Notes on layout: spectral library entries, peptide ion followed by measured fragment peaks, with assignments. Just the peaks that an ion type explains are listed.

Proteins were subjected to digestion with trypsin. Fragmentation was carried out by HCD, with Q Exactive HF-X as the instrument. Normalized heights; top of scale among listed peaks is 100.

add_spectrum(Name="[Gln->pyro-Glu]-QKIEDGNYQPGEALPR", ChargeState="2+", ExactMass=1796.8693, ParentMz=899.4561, peakList=[
    (175.121,8,"y1"),
    (222.127,3,"b2-H2O"),
    (240.138,10,"b2"),
    (243.137,3,"IE internal"),
    (272.175,26,"y2"),
    (335.212,6,"b3-H2O"),
    (353.223,8,"b3"),
    (385.260,8,"y3"),
    (456.298,11,"y4"),
    (482.268,8,"b4"),
    (579.290,3,"b5-H2O"),
    (585.346,3,"y5"),
    (597.296,15,"b5"),
    (642.359,3,"y6"),
    (723.348,4,"y13^2"),
    (739.419,100,"y7"),
    (751.331,6,"b7-NH3"),
    (768.362,5,"b7"),
    (850.460,3,"y8-NH3"),
    (867.476,23,"y8"),
    (890.931,22,"prec-NH3^2"),
    (914.403,6,"b8-NH3"),
    (1030.544,17,"y9"),
    (1042.461,8,"b9-NH3"),
    (1059.488,14,"b9"),
    (1144.594,6,"y10"),
    (1201.616,21,"y11"),
    (1316.650,11,"y12"),
    (1445.677,7,"y13"),
    (1526.716,5,"b14")
])
Confidence: firm, 99%

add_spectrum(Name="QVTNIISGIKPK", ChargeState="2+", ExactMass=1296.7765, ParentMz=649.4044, peakList=[
    (101.072,8,"a1"),
    (129.104,59,"y1-H2O"),
    (147.115,24,"y1"),
    (183.115,31,"VT-H2O internal"),
    (200.142,100,"a2"),
    (201.126,8,"VT internal"),
    (210.126,16,"b2-H2O"),
    (211.110,8,"b2-NH3"),
    (216.101,22,"TN internal"),
    (226.158,16,"y2-H2O"),
    (228.137,47,"b2"),
    (240.137,7,"ISG-H2O internal"),
    (244.169,75,"y2"),
    (258.148,21,"ISG internal"),
    (311.177,8,"b3-H2O"),
    (312.159,13,"b3-NH3"),
    (329.187,20,"b3"),
    (371.234,12,"IISG internal"),
    (372.267,25,"y3"),
    (425.218,8,"b4-H2O"),
    (426.204,24,"b4-NH3"),
    (443.229,8,"b4"),
    (538.306,9,"b5-H2O"),
    (539.289,41,"b5-NH3"),
    (542.373,17,"y5"),
    (556.315,10,"b5"),
    (629.406,55,"y6"),
    (640.400,82,"prec-H2O^2"),
    (742.492,72,"y7"),
    (855.573,16,"y8"),
    (969.623,18,"y9"),
    (1036.630,9,"b10-H2O"),
    (1070.673,67,"y10")
])
Confidence: firm, 99%

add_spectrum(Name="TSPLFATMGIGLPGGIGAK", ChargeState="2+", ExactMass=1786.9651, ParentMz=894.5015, peakList=[
    (120.082,3,"immonium F"),
    (129.104,3,"y1-H2O"),
    (147.115,5,"y1"),
    (161.094,2,"a2"),
    (183.151,18,"PL-CO internal"),
    (189.089,3,"b2"),
    (211.147,25,"PL internal"),
    (219.116,5,"FA internal"),
    (268.133,12,"b3-H2O"),
    (275.175,15,"y3"),
    (286.144,6,"b3"),
    (298.178,4,"SPL internal"),
    (325.191,3,"GLPG internal"),
    (332.200,4,"LFA internal"),
    (358.218,19,"PLF internal"),
    (371.233,8,"y4-NH3"),
    (381.217,4,"b4-H2O"),
    (382.215,4,"PGGIG internal"),
    (388.259,4,"y4"),
    (399.227,12,"b4"),
    (429.255,12,"PLFA internal"),
    (453.252,6,"PGGIGA internal"),
    (502.308,4,"y6"),
    (518.303,3,"a5"),
    (528.290,7,"b5-H2O"),
    (530.303,7,"PLFAT internal"),
    (546.299,6,"b5"),
    (599.358,100,"y7"),
    (617.335,6,"b6"),
    (661.342,3,"PLFATM internal"),
    (700.369,6,"b7-H2O"),
    (712.445,11,"y8"),
    (769.466,52,"y9"),
    (791.447,5,"y17-H2O^2"),
    (800.462,6,"y17^2"),
    (882.552,11,"y10"),
    (906.448,3,"b9"),
    (939.573,48,"y11"),
    (1070.614,21,"y12"),
    (1171.660,28,"y13"),
    (1242.703,22,"y14"),
    (1389.767,12,"y15")
])
Confidence: firm, 99%

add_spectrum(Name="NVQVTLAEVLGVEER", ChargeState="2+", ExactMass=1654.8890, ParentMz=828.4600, peakList=[
    (101.073,26,"immonium Q"),
    (157.136,15,"LA-CO internal"),
    (173.131,41,"VT-CO internal"),
    (175.121,14,"y1"),
    (183.115,11,"VT-H2O internal"),
    (185.132,14,"LA internal"),
    (186.126,64,"a2"),
    (200.142,19,"VQ-CO internal"),
    (201.126,28,"VT internal"),
    (214.121,40,"b2"),
    (228.137,37,"VQ internal"),
    (304.165,14,"y2"),
    (311.175,12,"QVT-H2O internal"),
    (325.155,12,"b3-NH3"),
    (329.186,10,"QVT internal"),
    (342.181,84,"b3"),
    (433.210,18,"y3"),
    (441.250,22,"b4"),
    (524.289,15,"b5-H2O"),
    (589.301,66,"y5"),
    (637.379,14,"b6-H2O"),
    (702.386,36,"y6"),
    (712.898,11,"y13-H2O^2"),
    (801.456,27,"y7"),
    (930.499,46,"y8"),
    (1001.538,84,"y9"),
    (1114.624,46,"y10"),
    (1215.674,100,"y11"),
    (1314.740,39,"y12"),
    (1442.807,16,"y13")
])
Confidence: firm, 99%

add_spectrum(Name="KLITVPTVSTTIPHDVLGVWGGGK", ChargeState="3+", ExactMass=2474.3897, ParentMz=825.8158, peakList=[
    (129.104,77,"y1-H2O"),
    (147.115,8,"y1"),
    (173.131,9,"TV-CO internal"),
    (197.132,6,"VP internal"),
    (201.126,9,"TV internal"),
    (224.179,6,"b2-H2O"),
    (235.122,12,"PH internal"),
    (242.189,15,"b2"),
    (261.161,7,"y3"),
    (280.168,8,"TVP-H2O internal"),
    (298.179,8,"TVP internal"),
    (318.182,18,"y4"),
    (337.264,14,"b3-H2O"),
    (355.275,26,"b3"),
    (385.214,9,"PTVS internal"),
    (456.325,10,"b4"),
    (504.262,23,"y5"),
    (527.397,12,"a5"),
    (537.383,24,"b5-H2O"),
    (555.394,57,"b5"),
    (562.356,7,"b11-H2O^2"),
    (562.796,8,"y11^2"),
    (611.330,53,"y12^2"),
    (660.356,16,"y7"),
    (718.401,8,"y14^2"),
    (773.443,11,"y8"),
    (852.559,7,"b8"),
    (872.515,12,"y9"),
    (961.026,65,"y19^2"),
    (987.540,15,"y10"),
    (1061.092,9,"y21^2"),
    (1117.631,10,"y22^2"),
    (1123.693,11,"b11-H2O"),
    (1124.607,9,"y11"),
    (1221.652,100,"y12"),
    (1254.781,10,"b12")
])
Confidence: firm, 99%